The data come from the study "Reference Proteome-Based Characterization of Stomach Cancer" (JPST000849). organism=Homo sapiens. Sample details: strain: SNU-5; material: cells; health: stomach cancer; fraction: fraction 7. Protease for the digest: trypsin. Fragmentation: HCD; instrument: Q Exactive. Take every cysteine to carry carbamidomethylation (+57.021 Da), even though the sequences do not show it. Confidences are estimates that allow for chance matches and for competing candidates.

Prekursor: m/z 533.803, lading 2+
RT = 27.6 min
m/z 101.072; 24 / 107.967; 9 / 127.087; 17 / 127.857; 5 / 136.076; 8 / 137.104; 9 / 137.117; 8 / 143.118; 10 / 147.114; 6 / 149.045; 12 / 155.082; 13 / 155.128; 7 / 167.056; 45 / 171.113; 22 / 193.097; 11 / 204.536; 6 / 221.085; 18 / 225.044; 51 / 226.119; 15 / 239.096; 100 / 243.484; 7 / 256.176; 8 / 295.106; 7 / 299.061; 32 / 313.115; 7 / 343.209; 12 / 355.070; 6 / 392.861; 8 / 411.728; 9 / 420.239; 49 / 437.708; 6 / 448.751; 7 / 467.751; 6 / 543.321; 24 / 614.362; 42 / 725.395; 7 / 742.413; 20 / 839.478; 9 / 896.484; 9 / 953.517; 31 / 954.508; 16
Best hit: LGGPQASLSTK(+8.01)
Confidence: 99%
Runners-up: none
Calculated mass: 1065.5910 Da; Matched intensity: 41%; Bonds covered: 9 of 10; Organism: Homo sapiens; Stretches of unproven order: S7-L8
Peak assignments: 101.072: immonium Q, 137.117: y1-H2O, 143.118: a2, 155.128: y1, 171.113: b2, 256.176: y2, 343.209: y3, 411.728: y8-NH3++, 420.239: y8++, 448.751: y9++, 543.321: y5, 614.362: y6, 725.395: y7-NH3, 742.413: y7, 839.478: y8, 896.484: y9, 953.517: y10